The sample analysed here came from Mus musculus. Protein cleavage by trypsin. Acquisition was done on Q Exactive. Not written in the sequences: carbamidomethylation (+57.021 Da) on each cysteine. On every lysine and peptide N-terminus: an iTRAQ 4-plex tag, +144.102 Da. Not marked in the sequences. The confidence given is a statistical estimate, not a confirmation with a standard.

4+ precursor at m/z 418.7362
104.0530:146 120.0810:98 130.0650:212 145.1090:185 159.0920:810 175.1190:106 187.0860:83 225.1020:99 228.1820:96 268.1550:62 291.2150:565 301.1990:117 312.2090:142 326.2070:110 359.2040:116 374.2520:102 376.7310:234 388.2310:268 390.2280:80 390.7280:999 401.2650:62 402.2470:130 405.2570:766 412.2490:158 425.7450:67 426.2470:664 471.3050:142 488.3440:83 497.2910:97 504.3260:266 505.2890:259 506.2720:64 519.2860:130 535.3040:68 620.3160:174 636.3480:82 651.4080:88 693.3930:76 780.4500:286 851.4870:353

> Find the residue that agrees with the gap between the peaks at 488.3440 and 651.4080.
The separation is 163.0640, consistent with tyrosine (Y) at residue mass 163.0633.

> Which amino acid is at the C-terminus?
Lysine, K.

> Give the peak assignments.
104.0530 = imm(M), 145.1090 = cleaved tag, 159.0920 = imm(W), 291.2150 = y1+, 326.2070 = b3++, 388.2310 = y2-NH3+, 390.7280 = b4++, 405.2570 = y2+, 426.2470 = b5++, 488.3440 = b2+, 504.3260 = y3+, 519.2860 = b6++, 636.3480 = KYEA internal, 651.4080 = b3+, 780.4500 = b4+, 851.4870 = b5+

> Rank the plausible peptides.
- AKYEAWMVNK - 99%

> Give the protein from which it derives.
Diazepam-binding inhibitor-like 5 (Dbil5, O09035), residues 54 to 63.

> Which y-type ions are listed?
y1, y2 and y3.

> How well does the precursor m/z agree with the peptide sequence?
Expected m/z 418.7368; deviation -1.4 ppm.

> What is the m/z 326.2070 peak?
m/z 326.2070 is b3++: the first 3 residues (AKY), charge 2+.